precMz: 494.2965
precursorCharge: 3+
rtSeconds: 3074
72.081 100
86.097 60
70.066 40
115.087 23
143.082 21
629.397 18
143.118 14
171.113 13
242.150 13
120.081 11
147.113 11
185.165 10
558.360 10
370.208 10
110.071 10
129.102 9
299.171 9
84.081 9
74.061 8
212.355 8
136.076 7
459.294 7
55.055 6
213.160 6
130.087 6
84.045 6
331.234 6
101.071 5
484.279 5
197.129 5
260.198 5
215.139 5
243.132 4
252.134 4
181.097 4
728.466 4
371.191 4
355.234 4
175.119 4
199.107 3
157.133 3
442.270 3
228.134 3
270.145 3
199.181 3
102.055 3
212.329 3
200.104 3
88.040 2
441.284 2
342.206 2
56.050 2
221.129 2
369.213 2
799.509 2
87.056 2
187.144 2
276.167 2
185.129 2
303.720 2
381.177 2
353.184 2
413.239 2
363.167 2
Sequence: AAVIEPTAVAVQAIK
Match confidence: 0.99
Modifications: none
Share of listed intensity explained: 85%
Order not fixed by the main ion series: P6-T7
Assigned peaks:
147.113 → y1
74.061 → y1(2+)
260.198 → y2
331.234 → y3
459.294 → y4
558.360 → y5
629.397 → y6
728.466 → y7
799.509 → y8
143.082 → b2
242.150 → b3
355.234 → b4
484.279 → b5
129.102 → y1-18
130.087 → y1-17
441.284 → y4-18
442.270 → y4-17
115.087 → a2
143.118 → internal AV-28
157.133 → internal AI-28
171.113 → internal AV
181.097 → internal PT-18
185.129 → internal AI
185.165 → internal VI-28
199.107 → internal PT
200.104 → internal QA
213.160 → internal VI
215.139 → internal IE-28
228.134 → internal VQ
243.132 → internal IE
252.134 → internal PTA-18
270.145 → internal PTA
299.171 → internal AVQ
369.213 → internal PTAV
370.208 → internal AVQA
413.239 → internal AVIE
70.066 → immonium P
72.081 → immonium V
84.045 → immonium E-18
84.081 → immonium K-17
86.097 → immonium L/I
101.071 → immonium Q
102.055 → immonium E

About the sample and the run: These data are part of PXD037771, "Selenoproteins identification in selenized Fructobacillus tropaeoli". Taxonomy: Fructobacillus tropaeoli. Cell-free extract separated by SEC (Superdex 200) with ICP-MS detection of Se; main peak collected, reduced (DTT), alkylated (iodoacetamide), trypsin digested on filter; nanoLC C18 90 min gradient, Q Exactive HF MS/MS. Experimental condition: strain: CRL 2034; material: cell-free extract; medium: MRSf; time: 24 h growth; extract: size-exclusion chromatography selenium peak fraction, trypsin digest. Digestion of the proteins employed trypsin. Run on Q Exactive HF, fragmented with HCD.